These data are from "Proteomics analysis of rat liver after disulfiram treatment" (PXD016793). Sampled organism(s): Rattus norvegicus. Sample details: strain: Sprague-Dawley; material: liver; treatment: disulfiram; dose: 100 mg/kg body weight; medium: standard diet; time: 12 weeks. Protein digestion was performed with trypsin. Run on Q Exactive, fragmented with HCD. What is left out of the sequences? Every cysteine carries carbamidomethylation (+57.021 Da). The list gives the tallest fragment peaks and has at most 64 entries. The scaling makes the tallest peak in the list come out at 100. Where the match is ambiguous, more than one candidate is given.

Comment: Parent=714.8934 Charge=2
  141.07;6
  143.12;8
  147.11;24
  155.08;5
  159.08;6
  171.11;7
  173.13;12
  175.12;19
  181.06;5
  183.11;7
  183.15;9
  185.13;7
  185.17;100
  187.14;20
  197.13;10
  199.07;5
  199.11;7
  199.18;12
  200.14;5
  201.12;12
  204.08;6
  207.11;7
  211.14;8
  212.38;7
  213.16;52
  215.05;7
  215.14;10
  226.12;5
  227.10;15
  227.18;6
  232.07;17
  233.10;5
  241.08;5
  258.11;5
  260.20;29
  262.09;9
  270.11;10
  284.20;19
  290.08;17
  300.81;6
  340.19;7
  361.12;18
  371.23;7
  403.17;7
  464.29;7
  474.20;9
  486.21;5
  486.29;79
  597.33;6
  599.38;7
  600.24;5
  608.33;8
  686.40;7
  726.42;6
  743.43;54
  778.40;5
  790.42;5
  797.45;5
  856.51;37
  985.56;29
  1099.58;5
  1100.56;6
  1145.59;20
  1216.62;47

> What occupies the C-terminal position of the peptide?
Lysine, written K.

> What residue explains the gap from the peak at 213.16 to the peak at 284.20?
Observed 71.04, residue mass 71.04, matched to alanine (A).

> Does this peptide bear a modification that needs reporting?
The answer is no.

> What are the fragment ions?
- 143.12: int. LG-CO
- 147.11: y1
- 171.11: int. LG
- 173.13: int. SL-CO
- 183.11: int. SL-H2O
- 183.15: int. LP-CO
- 185.13: int. IA
- 185.17: a2
- 199.11: int. PE-CO
- 201.12: int. SL
- 204.08: int. AC-CO
- 211.14: int. LP
- 213.16: b2
- 227.10: int. PE
- 232.07: int. AC
- 260.20: y2
- 262.09: int. CE-CO
- 284.20: b3
- 290.08: int. CE
- 340.19: int. LPE
- 361.12: int. ACE
- 371.23: y3-H2O
- 403.17: int. CEL
- 474.20: int. IACE
- 486.29: y4
- 599.38: y5
- 686.40: y6
- 743.43: y7
- 856.51: y8
- 985.56: y9
- 1145.59: y10
- 1216.62: y11

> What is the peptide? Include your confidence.
VIACELGSLPELK 99%

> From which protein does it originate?
Leucine--tRNA ligase, cytoplasmic (Lars1, Q5PPJ6), residues 973 to 985.

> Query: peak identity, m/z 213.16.
It is b2 at m/z 213.16: the first 2 residues (VI), charge 1+.

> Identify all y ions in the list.
y1, y2, y4, y5, y6, y7, y8, y9, y10 and y11.

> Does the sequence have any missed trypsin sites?
Count: 0.